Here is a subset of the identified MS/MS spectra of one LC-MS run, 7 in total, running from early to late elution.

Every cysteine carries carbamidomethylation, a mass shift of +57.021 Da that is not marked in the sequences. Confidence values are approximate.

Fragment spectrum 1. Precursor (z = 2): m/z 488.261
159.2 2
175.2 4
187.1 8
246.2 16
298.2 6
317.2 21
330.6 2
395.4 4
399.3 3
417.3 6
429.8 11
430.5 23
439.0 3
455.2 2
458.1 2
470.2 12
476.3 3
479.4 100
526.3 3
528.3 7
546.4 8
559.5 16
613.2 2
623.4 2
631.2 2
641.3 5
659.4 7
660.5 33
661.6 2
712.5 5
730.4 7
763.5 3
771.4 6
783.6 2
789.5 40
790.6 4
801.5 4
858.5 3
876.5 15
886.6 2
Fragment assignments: {"175.2": "y1", "246.2": "y2", "317.2": "y3", "430.5": "y4", "559.5": "y5", "660.5": "y6", "789.5": "y7", "395.4": "y7^2", "876.5": "y8", "439.0": "y8^2", "187.1": "b2", "417.3": "b4", "546.4": "b5", "659.4": "b6", "730.4": "b7", "801.5": "b8", "771.4": "y7-18", "858.5": "y8-18", "429.8": "y8-18^2", "298.2": "b3-18", "399.3": "b4-18", "528.3": "b5-18", "641.3": "b6-18", "712.5": "b7-18", "783.6": "b8-18", "159.2": "a2", "479.4": "prec-18^2", "661.6": "y6 isotope", "790.6": "y7 isotope"}
Possible sequences:
1. VSETELAAR [99%]
Calculated monoisotopic mass: 974.5033 Da

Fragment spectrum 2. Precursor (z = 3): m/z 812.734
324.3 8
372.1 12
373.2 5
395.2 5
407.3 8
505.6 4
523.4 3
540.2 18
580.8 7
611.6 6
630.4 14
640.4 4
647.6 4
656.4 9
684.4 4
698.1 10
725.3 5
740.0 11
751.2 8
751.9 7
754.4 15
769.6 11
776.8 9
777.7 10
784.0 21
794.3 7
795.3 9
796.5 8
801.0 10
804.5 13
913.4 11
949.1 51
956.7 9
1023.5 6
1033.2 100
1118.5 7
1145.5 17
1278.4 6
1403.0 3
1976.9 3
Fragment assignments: {"372.1": "y3", "540.2": "y5", "1023.5": "y10", "630.4": "b11^2", "751.2": "b14^2", "913.4": "b17^2", "949.1": "b18^2", "1033.2": "b20^2", "523.4": "y5-17", "1976.9": "b19-17", "1145.5": "b22^2 or y22-18^2"}
Possible sequences:
1. KGYDQANKQPEPGSEPVAPAPQQ [90%]
Calculated monoisotopic mass: 2435.1717 Da

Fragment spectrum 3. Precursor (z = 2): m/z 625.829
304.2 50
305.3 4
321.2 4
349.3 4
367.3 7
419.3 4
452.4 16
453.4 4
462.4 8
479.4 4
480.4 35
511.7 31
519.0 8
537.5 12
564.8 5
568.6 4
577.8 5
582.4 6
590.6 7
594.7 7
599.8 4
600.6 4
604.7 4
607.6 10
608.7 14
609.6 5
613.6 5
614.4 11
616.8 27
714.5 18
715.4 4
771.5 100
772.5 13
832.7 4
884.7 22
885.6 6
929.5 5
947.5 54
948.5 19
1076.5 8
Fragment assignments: {"304.2": "y2", "419.3": "y3", "714.5": "y6", "771.5": "y7", "884.7": "y8", "511.7": "y9^2", "590.6": "y11^2", "367.3": "b4", "480.4": "b5", "537.5": "b6", "832.7": "b9", "947.5": "b10", "1076.5": "b11", "349.3": "b4-18", "462.4": "b5-18", "929.5": "b10-18", "452.4": "a5", "616.8": "prec-18^2", "772.5": "y7 isotope", "885.6": "y8 isotope", "948.5": "b10 isotope"}
Possible sequences:
1. AGTHIGPVVDER [99%]
Calculated monoisotopic mass: 1249.6415 Da

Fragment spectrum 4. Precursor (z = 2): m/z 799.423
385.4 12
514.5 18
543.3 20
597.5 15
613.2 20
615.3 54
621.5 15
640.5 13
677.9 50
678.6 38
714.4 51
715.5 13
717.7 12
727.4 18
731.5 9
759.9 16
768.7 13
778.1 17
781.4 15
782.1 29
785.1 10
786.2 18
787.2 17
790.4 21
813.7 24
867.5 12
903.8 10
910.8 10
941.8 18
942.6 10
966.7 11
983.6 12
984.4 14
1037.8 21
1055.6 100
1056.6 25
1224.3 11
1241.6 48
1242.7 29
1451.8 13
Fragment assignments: {"385.4": "y3", "514.5": "y4", "615.3": "y5", "714.4": "y6", "1055.6": "y9", "1241.6": "y10", "621.5": "y10^2", "677.9": "y11^2", "727.4": "y12^2", "543.3": "b5", "983.6": "b9", "1451.8": "b13", "640.5": "b6-17", "867.5": "b8-17", "790.4": "prec-18^2", "715.5": "y6 isotope", "1056.6": "y9 isotope", "1242.7": "y10 isotope"}
Possible sequences:
1. SGVLWNQVVTETHK [99%]
Calculated monoisotopic mass: 1596.8260 Da

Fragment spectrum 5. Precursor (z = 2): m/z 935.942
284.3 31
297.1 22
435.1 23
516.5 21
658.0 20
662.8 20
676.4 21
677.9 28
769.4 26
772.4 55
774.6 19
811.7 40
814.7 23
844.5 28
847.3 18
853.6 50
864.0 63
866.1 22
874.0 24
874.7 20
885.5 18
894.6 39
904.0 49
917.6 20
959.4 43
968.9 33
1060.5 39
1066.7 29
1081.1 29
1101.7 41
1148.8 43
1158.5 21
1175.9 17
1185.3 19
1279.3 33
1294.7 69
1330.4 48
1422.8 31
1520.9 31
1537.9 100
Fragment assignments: {"676.4": "y6", "959.4": "y9", "1060.5": "y10", "1537.9": "y15", "1294.7": "b12", "1422.8": "b13", "853.6": "b16^2", "844.5": "y8-18", "894.6": "b8-18", "769.4": "y15^2 or b14^2"}
Possible sequences:
1. WFGASFDTPDAVKDPAF [99%]
Calculated monoisotopic mass: 1869.8574 Da

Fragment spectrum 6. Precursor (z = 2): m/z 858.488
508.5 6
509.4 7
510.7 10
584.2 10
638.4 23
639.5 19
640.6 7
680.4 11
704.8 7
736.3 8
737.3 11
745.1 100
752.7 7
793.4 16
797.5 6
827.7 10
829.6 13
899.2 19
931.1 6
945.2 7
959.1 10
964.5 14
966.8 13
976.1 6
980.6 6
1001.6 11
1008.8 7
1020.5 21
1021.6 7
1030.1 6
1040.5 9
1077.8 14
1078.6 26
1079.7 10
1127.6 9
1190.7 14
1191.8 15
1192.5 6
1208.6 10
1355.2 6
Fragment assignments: {"509.4": "y4", "638.4": "y5", "1020.5": "y9", "1077.8": "y10", "1190.7": "y11", "1078.6": "b11", "508.5": "b5-18", "1021.6": "y9 isotope", "1079.7": "b11 isotope"}
Possible sequences:
1. IDPSILGGLVLEFSQK [90%]
Calculated monoisotopic mass: 1714.9505 Da

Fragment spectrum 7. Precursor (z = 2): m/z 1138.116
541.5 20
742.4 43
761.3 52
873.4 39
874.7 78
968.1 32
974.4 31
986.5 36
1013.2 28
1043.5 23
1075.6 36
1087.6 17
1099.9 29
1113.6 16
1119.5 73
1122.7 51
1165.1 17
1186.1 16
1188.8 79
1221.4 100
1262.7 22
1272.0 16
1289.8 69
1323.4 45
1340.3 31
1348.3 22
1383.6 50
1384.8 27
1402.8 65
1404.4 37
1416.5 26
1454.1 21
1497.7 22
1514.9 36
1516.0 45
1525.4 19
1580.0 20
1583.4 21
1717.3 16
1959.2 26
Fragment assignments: {"761.3": "y7", "874.7": "y8", "1188.8": "y12", "1289.8": "y13", "1402.8": "y14", "1516.0": "y15", "873.4": "b8", "986.5": "b9", "1087.6": "b10", "1514.9": "b15", "1959.2": "b19", "1113.6": "y11-18", "742.4": "b7-18"}
Possible sequences:
1. AM(+15.99)LEDIAILTGGTVISEDLGIK [90%]
Calculated monoisotopic mass: 2274.2029 Da

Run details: Sample details: material: root nodule bacteroids. The proteins were cleaved with trypsin. The mass spectrometer used was LTQ Orbitrap, with CID as the fragmentation method. Expect fragment mass errors of up to 0.5 m/z.